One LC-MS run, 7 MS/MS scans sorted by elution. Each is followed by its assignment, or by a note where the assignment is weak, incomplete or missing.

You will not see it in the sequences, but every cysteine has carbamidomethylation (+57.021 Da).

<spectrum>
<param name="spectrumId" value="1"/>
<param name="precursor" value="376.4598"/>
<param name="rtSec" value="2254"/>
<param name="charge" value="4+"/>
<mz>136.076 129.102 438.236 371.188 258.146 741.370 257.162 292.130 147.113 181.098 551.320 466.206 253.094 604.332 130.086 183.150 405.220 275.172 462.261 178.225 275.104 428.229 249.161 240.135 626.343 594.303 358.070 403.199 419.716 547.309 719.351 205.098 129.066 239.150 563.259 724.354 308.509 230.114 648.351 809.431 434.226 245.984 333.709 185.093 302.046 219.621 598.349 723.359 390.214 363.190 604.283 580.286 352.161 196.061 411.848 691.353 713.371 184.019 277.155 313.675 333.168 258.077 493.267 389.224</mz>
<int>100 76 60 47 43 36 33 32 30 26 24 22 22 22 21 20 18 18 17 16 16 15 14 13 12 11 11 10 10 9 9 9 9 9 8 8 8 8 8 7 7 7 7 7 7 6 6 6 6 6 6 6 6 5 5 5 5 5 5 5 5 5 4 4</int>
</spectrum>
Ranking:
  FKNVHDPIIYQK at M+1: 0.99
Fragment annotation:
136.076 immonium Y
129.102 y(1)-H2O+
438.236 y(3)+
371.188 b(6)++
258.146 y(2)-NH3+
741.370 b(6)+
257.162 y(2)-H2O+
292.130 int YQ
147.113 y(1)+
551.320 y(4)+
466.206 int NVHD
253.094 int HD
130.086 y(1)-NH3+
275.172 y(2)+
249.161 int IY-CO
626.343 b(5)+
419.716 b(7)++
219.621 y(3)++
598.349 a(5)+
723.359 b(6)-H2O+
390.214 b(3)+
352.161 int VHD
713.371 a(6)+
277.155 int IY
313.675 b(5)++

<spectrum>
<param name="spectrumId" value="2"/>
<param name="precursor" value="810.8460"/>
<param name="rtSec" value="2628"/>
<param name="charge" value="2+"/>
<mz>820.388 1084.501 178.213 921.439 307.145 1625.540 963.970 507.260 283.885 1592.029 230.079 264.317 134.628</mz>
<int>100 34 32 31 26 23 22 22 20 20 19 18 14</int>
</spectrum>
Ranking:
  GSN(+0.98)NYYTPDTSICK: 0.50
  GSNN(+0.98)YYTPDTSICK: 0.40
Fragment annotation (first sequence):
820.388 y(7)+
1084.501 y(9)+
921.439 y(8)+
307.145 y(2)+
507.260 y(4)+
230.079 int N(+0.98)N

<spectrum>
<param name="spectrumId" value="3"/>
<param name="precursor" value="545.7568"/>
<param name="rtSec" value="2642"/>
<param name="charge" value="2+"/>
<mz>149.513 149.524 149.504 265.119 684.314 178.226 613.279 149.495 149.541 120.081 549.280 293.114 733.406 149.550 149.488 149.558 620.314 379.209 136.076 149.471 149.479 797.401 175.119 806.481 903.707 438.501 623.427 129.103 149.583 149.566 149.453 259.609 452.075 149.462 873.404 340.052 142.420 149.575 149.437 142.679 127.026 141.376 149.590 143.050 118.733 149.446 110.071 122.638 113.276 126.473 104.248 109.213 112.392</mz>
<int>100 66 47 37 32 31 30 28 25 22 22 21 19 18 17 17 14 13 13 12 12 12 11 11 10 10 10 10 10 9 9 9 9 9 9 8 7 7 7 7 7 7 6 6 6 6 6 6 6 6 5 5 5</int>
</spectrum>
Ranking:
  EYLASM(+15.99)GFR at M+1: 0.99
Fragment annotation:
265.119 a(2)+
684.314 y(6)+
613.279 y(5)+
120.081 immonium F
549.280 y(5)-CH4SO+
293.114 b(2)+
733.406 y(7)-CH4SO+
620.314 y(6)-CH4SO+
379.209 y(3)+
136.076 immonium Y
797.401 y(7)+
175.119 y(1)+

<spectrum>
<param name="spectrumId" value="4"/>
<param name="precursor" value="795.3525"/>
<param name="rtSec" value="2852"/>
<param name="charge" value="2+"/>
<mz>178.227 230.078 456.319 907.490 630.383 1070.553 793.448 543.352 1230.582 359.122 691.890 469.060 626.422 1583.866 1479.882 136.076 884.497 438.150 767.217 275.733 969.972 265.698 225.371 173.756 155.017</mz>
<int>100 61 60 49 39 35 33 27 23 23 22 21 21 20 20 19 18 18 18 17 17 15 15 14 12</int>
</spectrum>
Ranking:
  NDECYNYSSPLVK at M+1: 0.99
Fragment annotation:
230.078 b(2)+
456.319 y(4)+
907.490 y(8)+
630.383 y(6)+
1070.553 y(9)+
793.448 y(7)+
543.352 y(5)+
1230.582 y(10)+
359.122 b(3)+
136.076 immonium Y

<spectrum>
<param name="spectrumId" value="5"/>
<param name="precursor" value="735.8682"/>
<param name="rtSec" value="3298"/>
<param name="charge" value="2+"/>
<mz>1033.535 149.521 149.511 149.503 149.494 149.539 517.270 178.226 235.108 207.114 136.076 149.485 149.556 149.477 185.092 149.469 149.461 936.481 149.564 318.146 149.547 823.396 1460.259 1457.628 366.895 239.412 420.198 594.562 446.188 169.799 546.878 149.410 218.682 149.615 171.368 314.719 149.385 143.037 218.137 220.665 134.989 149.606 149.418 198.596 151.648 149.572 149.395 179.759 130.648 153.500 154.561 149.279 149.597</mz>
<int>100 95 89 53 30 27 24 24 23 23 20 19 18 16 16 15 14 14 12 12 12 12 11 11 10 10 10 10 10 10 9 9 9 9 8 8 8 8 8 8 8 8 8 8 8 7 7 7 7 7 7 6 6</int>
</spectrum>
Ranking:
  YATTPLENIEYR at M+1: 0.85
Fragment annotation:
1033.535 y(8)+
517.270 y(8)++
235.108 b(2)+
207.114 a(2)+
136.076 immonium Y
936.481 y(7)+
318.146 b(3)-H2O+
823.396 y(6)+

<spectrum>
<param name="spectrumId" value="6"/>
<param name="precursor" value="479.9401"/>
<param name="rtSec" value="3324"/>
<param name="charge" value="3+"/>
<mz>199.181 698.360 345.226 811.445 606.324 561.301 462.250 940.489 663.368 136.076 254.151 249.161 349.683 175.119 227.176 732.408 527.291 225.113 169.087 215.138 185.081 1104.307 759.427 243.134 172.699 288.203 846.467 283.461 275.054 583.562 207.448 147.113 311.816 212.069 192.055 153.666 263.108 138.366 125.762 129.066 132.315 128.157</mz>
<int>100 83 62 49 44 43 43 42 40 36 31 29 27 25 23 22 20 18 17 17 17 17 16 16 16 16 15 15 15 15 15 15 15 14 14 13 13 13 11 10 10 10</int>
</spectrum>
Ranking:
  ILGTLELHTN(+0.98)GLR: 0.98
Fragment annotation:
199.181 a(2)+
698.360 y(6)+
345.226 y(3)+
811.445 y(7)+
606.324 y(11)++
561.301 y(5)+
940.489 y(8)+
349.683 y(6)++
175.119 y(1)+
227.176 b(2)+
527.291 y(9)++
215.138 int TL
243.134 int LE
288.203 y(2)+

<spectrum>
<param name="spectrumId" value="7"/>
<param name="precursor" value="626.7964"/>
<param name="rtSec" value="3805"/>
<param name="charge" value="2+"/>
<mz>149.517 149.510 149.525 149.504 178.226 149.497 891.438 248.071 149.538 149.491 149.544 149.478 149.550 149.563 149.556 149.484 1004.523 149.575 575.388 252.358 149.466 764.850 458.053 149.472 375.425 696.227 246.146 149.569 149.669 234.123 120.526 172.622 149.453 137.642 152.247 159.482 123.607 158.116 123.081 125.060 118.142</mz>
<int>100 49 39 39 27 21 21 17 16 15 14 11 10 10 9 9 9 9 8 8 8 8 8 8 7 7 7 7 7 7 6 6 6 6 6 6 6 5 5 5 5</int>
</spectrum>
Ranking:
  SCIYATFFSR at M+1: 0.40
Fragment annotation:
891.438 y(7)+
248.071 b(2)+
1004.523 y(8)+

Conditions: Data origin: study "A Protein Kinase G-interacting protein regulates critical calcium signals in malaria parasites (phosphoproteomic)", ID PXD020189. The sample was sourced from Plasmodium berghei ANKA. The sample: strain: ANKA. The protein sample was treated with trypsin for digestion. Measurements were performed with Orbitrap Fusion Lumos as the instrument.